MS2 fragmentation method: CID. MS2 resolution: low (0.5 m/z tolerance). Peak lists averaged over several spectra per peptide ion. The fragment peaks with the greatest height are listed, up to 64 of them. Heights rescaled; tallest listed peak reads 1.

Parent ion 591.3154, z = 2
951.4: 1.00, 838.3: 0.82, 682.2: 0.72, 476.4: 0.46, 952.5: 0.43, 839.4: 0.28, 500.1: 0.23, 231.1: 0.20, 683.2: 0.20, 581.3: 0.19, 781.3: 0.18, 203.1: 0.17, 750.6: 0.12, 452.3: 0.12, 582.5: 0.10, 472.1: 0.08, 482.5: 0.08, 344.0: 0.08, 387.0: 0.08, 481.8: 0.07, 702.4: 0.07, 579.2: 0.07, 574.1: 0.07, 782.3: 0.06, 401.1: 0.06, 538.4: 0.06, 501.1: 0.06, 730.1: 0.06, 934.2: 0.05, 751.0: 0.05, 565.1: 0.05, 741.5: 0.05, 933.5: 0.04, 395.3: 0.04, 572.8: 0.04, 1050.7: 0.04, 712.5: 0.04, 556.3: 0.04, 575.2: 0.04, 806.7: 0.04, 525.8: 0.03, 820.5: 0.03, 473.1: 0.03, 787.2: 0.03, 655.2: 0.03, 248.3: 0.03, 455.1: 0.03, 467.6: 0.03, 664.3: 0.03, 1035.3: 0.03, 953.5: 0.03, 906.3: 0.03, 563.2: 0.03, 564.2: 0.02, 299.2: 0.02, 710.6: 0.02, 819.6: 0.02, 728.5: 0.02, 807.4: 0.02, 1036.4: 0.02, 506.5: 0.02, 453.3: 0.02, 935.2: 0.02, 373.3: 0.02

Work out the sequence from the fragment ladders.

From precursor m/z 591.3154 and charge 2+, the neutral mass comes to 1180.616 Da.

y-ion ladder, read starting at the C-terminus, from H2O plus a proton (19.018):
y ion 395.3: +376.3 = an unassigned stretch
y ion 452.3: +57.0 = G
y ion 581.3: +129.0 = E
y ion 682.2: +100.9 = T
y ion 781.3: +99.1 = V
y ion 838.3: +57.0 = G
y ion 951.4: +113.1 = L/I
Whole peptide (MH+) minus the last y ion: 230.2 = a gap, perhaps D + D, or E + T, or M + V

b ladder, read from the N-terminal end, beginning with a proton (1.007):
b2 231.1: +230.1 = a gap, perhaps D + D, or E + T, or M + V
b3 344.0: +112.9 = L/I
b4 401.1: +57.1 = G
b5 500.1: +99.0 = V
b ion 787.2: +287.1 = a gap, perhaps M + R, or T + W
b ion 1035.3: +248.1 = a gap, perhaps F + T, or M(+15.99) + T
Taking water and the last b ion from MH+ leaves 128.3 = K/Q

Reading, N- to C-terminus: {230.1}LGVTEG{248.1}(K/Q) (unresolved stretches are given as masses). Each L may be isoleucine.

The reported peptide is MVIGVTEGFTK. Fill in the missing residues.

MV accounts for the 230.1 gap (calc. 230.109).
FT accounts for the 248.1 gap (calc. 248.116).
Its calculated mass is 1180.616 Da, and the precursor gives 1180.616.

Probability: 0.99
Marked peaks: 951.4 y9, 838.3 y8, 682.2 y6, 476.4 y9²⁺, 952.5 y9+i, 839.4 y8+i, 500.1 b5, 231.1 b2, 683.2 y6+i, 581.3 y5, 781.3 y7, 203.1 a2, 452.3 y4, 472.1 a5, 344.0 b3, 782.3 y7+i, 401.1 b4, 501.1 b5+i, 933.5 y9-H2O, 395.3 y3, 787.2 b8, 664.3 y6-H2O, 1035.3 b10, 563.2 y5-H2O, 1036.4 b10+i, 453.3 y4+i